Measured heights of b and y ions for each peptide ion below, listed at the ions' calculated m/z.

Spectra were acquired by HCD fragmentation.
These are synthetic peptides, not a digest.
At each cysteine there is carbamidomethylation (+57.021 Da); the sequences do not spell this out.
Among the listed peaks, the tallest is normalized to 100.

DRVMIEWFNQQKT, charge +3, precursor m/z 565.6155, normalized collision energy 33
<peaks>
> 120.07 / 33% (y1)
> 248.16 / 14% (y2)
> 272.14 / 3% (b2)
> 371.20 / 7% (b3)
> 376.22 / 7% (y3)
> 383.20 / 3% (y6²⁺)
> 465.73 / 5% (b7²⁺)
> 502.24 / 41% (b4)
> 504.28 / 6% (y4)
> 615.33 / 50% (b5)
> 618.32 / 34% (y5)
> 744.37 / 100% (b6)
> 765.39 / 24% (y6)
> 930.45 / 33% (b7)
> 951.47 / 11% (y7)
> 1077.52 / 5% (b8)
> 1080.51 / 3% (y8)
</peaks>

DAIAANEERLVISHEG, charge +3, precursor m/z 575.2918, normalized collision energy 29
<peaks>
> 187.07 / 29% (b2)
> 300.16 / 20% (b3)
> 342.14 / 9% (y3)
> 371.19 / 3% (b4)
> 429.17 / 11% (y4)
> 442.23 / 2% (b5)
> 520.28 / 4% (y9²⁺)
> 542.26 / 7% (y5)
> 641.33 / 3% (y6)
> 641.82 / 14% (y11²⁺)
> 677.34 / 44% (y12²⁺)
> 712.86 / 100% (y13²⁺)
> 769.40 / 24% (y14²⁺)
</peaks>

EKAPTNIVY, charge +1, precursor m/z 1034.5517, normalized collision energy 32
<peaks>
> 258.14 / 7% (b2)
> 281.15 / 4% (y2)
> 329.18 / 28% (b3)
> 426.23 / 100% (b4)
> 508.28 / 9% (y4)
> 527.28 / 6% (b5)
> 641.33 / 9% (b6)
> 706.38 / 20% (y6)
> 754.41 / 25% (b7)
> 777.41 / 5% (y7)
> 853.48 / 10% (b8)
> 905.51 / 2% (y8)
</peaks>

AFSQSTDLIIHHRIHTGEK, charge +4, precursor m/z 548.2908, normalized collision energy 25
<peaks>
> 147.11 / 9% (y1)
> 219.11 / 23% (b2)
> 306.14 / 4% (b3)
> 333.18 / 2% (y3)
> 372.20 / 3% (y9³⁺)
> 485.28 / 7% (y12³⁺)
> 489.27 / 18% (y8²⁺)
> 557.31 / 5% (y14³⁺)
> 557.80 / 6% (y9²⁺)
> 586.31 / 33% (b15³⁺)
> 586.32 / 33% (y15³⁺)
> 607.31 / 4% (b11²⁺)
> 614.34 / 14% (y10²⁺)
> 629.01 / 11% (y16³⁺)
> 658.02 / 100% (y17³⁺)
> 670.88 / 7% (y11²⁺)
> 682.02 / 18% (b18³⁺)
> 707.04 / 8% (y18³⁺)
> 727.42 / 5% (y12²⁺)
> 784.94 / 8% (y13²⁺)
> 835.46 / 11% (y14²⁺)
> 878.97 / 50% (b15²⁺)
> 878.98 / 50% (y15²⁺)
</peaks>

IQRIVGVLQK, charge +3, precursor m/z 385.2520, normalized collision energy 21
<peaks>
> 147.11 / 4% (y1)
> 194.63 / 1% (y3²⁺)
> 199.63 / 1% (b3²⁺)
> 242.15 / 4% (b2)
> 244.17 / 1% (y4²⁺)
> 256.17 / 7% (b4²⁺)
> 272.68 / 1% (y5²⁺)
> 275.17 / 3% (y2)
> 305.71 / 5% (b5²⁺)
> 322.21 / 1% (y6²⁺)
> 334.22 / 2% (b6²⁺)
> 383.75 / 2% (b7²⁺)
> 388.26 / 10% (y3)
> 398.25 / 4% (b3)
> 440.29 / 1% (b8²⁺)
> 456.80 / 21% (y8²⁺)
> 487.32 / 3% (y4)
> 504.32 / 1% (b9²⁺)
> 511.34 / 11% (b4)
> 520.83 / 100% (y9²⁺)
> 544.35 / 32% (y5)
> 610.40 / 2% (b5)
> 643.41 / 5% (y6)
> 667.42 / 5% (b6)
> 756.50 / 1% (y7)
> 766.49 / 6% (b7)
> 879.58 / 2% (b8)
</peaks>